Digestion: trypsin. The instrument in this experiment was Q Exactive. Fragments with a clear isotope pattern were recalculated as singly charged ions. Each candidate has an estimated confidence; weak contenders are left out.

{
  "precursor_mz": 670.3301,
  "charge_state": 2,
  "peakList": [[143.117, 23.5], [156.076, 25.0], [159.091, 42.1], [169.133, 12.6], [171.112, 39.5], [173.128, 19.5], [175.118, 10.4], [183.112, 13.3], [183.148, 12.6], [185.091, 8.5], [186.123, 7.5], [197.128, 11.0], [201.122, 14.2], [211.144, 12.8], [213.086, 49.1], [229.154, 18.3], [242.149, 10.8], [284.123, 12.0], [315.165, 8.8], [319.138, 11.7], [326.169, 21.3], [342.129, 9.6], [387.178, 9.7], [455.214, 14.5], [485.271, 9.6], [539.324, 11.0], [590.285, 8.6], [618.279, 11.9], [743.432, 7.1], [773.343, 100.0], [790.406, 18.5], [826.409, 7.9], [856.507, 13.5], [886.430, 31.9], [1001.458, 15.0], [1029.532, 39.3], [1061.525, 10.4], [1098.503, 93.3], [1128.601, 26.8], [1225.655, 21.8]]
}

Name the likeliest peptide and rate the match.
GLAPDLPEDLYH
Reliability: 0.99

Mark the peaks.
143.117,a2
156.076,y1
171.112,b2
183.148,internal LP-CO
185.091,internal PD-CO
211.144,internal LP
213.086,internal PD
242.149,b3
284.123,internal APD
319.138,y2
326.169,internal PDL
342.129,internal PED
387.178,y6^2
455.214,internal DLPE
618.279,internal PEDLY
773.343,y6
886.430,y7
1001.458,y8
1098.503,y9

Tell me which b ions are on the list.
b2 and b3.

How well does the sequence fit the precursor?
From the calculated m/z, 670.3301, an error of 0.0 ppm follows.

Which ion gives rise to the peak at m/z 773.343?
The peak at m/z 773.343 is assigned to y6, which represents the last 6 residues (PEDLYH), charge 1+.